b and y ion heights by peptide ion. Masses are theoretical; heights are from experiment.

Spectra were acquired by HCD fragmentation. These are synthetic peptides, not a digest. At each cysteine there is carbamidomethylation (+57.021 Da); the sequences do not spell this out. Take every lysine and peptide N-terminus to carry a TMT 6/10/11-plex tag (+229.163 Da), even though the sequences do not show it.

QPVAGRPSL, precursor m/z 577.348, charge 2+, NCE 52
132.1019 3 y1
219.1339 15 y2
316.1867 39 y3
358.2288 100 b1
419.7585 2 b6 2+
455.2816 17 b2
472.2878 2 y4
529.3093 3 y5
554.3500 18 b3
600.3464 4 y6
625.3871 7 b4
682.4086 6 b5
699.4148 6 y7
796.4676 9 y8

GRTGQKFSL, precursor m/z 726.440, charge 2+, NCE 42
219.1339 16 y2
287.1917 35 b1
426.2631 45 y5 2+
443.2928 81 b2
543.8428 54 b6 2+
544.3405 61 b3
583.3481 11 y8 2+
601.3619 34 b4
617.3770 41 b7 2+
660.8931 36 b8 2+
723.4603 32 y4
729.4205 100 b5
851.5188 15 y5
908.5403 35 y6
1009.5880 43 y7

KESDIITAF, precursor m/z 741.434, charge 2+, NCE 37
166.0863 4 y1
237.1234 3 y2
459.7685 100 b4 2+
516.3105 32 b5 2+
572.8525 22 b6 2+
587.4281 1 b1
623.3764 11 b7 2+
658.8950 3 b8 2+
918.5297 16 b4
1031.6138 7 b5
1144.6978 3 b6

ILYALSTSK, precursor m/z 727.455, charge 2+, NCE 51
343.2543 100 b1
376.2757 13 y1
456.3383 60 b2
463.3078 11 y2
564.3555 5 y3
619.4017 29 b3
651.3875 7 y4
690.4388 12 b4
764.4716 1 y5
803.5228 1 b5
835.5087 1 y6

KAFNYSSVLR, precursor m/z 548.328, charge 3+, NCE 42
175.1190 100 y1
288.2030 9 y2
294.2177 26 b1 2+
329.7362 24 b2 2+
387.2714 5 y3
403.2704 22 b3 2+
460.2919 72 b4 2+
474.3035 12 y4
541.8236 32 b5 2+
561.3355 17 y5
585.3396 41 b6 2+
587.4281 7 b1
628.8556 27 b7 2+
658.4652 3 b2
678.3898 2 b8 2+
724.3988 12 y6
734.9318 3 b9 2+
805.5336 2 b3
838.4418 12 y7
919.5765 4 b4
985.5101 7 y8
1056.5472 13 y9
1169.6719 2 b6
1256.7040 4 b7

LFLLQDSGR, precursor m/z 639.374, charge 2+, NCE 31
175.1190 10 y1
232.1404 2 y2
319.1725 100 y3
343.2543 27 b1
434.1994 4 y4
490.3227 18 b2
562.2579 6 y5
603.4067 27 b3
675.3420 10 y6
716.4908 24 b4
788.4261 13 y7
844.5494 11 b5
935.4945 38 y8
959.5764 77 b6
1046.6084 6 b7
1103.6299 6 b8

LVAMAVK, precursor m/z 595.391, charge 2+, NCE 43
343.2543 100 b1
376.2757 78 y1
442.3227 63 b2
475.3441 42 y2
513.3598 70 b3
546.3813 40 y3
644.4003 53 b4
677.4218 27 y4
715.4374 41 b5
748.4589 36 y5
814.5058 15 b6
847.5273 24 y6

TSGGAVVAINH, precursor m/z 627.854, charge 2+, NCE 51
156.0768 80 y1
270.1197 11 y2
331.2179 17 b1
418.2499 8 b2
475.2714 8 b3
532.2928 47 b4
603.3300 100 b5
702.3984 46 b6
801.4668 10 b7
872.5039 2 b8

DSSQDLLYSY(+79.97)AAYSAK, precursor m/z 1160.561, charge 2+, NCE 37
345.1971 34 b1
376.2757 65 y1
432.2292 17 b2
447.3128 33 y2
519.2612 13 b3
534.3448 39 y3
647.3198 14 b4
697.4082 25 y4
762.3467 100 b5
768.4453 17 y5
839.4824 16 y6
875.4308 43 b6
988.5148 31 b7
1082.5121 5 y7
1151.5781 19 b8
1169.5441 9 y8
1238.6102 4 b9
1332.6074 7 y9
1445.6915 4 y10
1558.7756 3 y11

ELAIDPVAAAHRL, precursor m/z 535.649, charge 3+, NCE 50
132.1019 2 y1
288.2030 9 y2
359.2128 64 b1
425.2619 10 y3
472.2969 73 b2
496.2990 9 y4
543.3340 100 b3
567.3362 15 y5
638.3733 33 y6
656.4180 17 b4
737.4417 6 y7
771.4450 65 b5
834.4944 6 y8